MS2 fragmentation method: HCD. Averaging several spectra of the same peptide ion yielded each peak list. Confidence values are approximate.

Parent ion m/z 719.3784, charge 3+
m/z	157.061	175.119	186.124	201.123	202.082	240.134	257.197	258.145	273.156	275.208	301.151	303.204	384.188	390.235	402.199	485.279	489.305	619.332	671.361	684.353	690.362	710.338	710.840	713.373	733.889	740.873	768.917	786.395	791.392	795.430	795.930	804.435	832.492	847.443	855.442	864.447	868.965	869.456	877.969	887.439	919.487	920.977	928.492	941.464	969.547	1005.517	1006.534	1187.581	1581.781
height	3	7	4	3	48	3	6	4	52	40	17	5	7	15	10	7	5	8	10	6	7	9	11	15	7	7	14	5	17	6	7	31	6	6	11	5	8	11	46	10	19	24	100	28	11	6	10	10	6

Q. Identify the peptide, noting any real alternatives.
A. SGGVTFAARPQDHSQKVN(deam)KK
Probability correct: 99%

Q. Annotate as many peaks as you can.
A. y16++ (928.492) | a4 (273.156) | b3 (202.082) | y15++ (877.969) | y2 (275.208) | y14++ (804.435) | b18++ (941.464) | y16-H2O++ (919.487) | b4 (301.151) | y3 (390.235) | p-H2O+++ (713.373) | y13++ (768.917) | y15-NH3++ (869.456) | y8 (969.547) | b12 (1187.581) | y18++ (1006.534) | y18+++ (671.361) | b5 (402.199) | y15-H2O++ (868.965) | b5-H2O (384.188) | y8++ (485.279) | y19+++ (690.362) | y14-H2O++ isotope (795.930) | y14-H2O++ (795.430) | y7 (832.492) | b9 (847.443) | y2-H2O (257.197) | b19++ (1005.517) | y4 (489.305) | int GVT (258.145) | int GVT-H2O (240.134) | int VT (201.123)